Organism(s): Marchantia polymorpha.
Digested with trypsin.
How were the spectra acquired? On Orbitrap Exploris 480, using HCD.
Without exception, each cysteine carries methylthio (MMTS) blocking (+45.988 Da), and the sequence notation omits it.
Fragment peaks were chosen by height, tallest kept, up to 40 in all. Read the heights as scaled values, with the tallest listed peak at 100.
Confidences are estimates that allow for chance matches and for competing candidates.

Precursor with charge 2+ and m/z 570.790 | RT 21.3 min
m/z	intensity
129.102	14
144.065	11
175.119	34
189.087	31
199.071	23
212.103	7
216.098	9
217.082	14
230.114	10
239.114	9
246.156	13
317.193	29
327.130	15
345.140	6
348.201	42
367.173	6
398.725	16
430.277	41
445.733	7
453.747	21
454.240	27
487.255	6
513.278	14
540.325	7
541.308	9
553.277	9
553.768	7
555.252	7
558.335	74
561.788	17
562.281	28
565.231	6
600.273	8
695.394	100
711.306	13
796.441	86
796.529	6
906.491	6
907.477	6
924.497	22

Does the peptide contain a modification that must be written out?
No, none.

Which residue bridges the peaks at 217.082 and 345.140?
The gap comes to 128.058. The residue that fits is glutamine (Q), residue mass 128.059.

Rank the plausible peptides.
DTQTHQIAAR [0.99]

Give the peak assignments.
175.119 = y1 | 246.156 = y2 | 317.193 = y3 | 430.277 = y4 | 558.335 = y5 | 695.394 = y6 | 348.201 = y6++ | 796.441 = y7 | 398.725 = y7++ | 924.497 = y8 | 513.278 = y9++ | 217.082 = b2 | 345.140 = b3 | 711.306 = b6 | 541.308 = y5-NH3 | 906.491 = y8-H2O | 907.477 = y8-NH3 | 453.747 = y8-H2O++ | 454.240 = y8-NH3++ | 199.071 = b2-H2O | 327.130 = b3-H2O | 565.231 = b5-H2O | 189.087 = a2 | 561.788 = p-H2O++ | 562.281 = p-NH3++ | 212.103 = internal-TQ-H2O | 230.114 = internal-TQ | 239.114 = internal-TH | 367.173 = internal-QTH

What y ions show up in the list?
y1, y2, y3, y4, y5, y6, y7, y8 and y9.

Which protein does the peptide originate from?
CWF21 domain-containing protein (AXG93_517s1310, A0A176VLH2), residues 114 to 123.

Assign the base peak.
mz=695.394; ion=y6; description=the last 6 residues (HQIAAR), charge 1+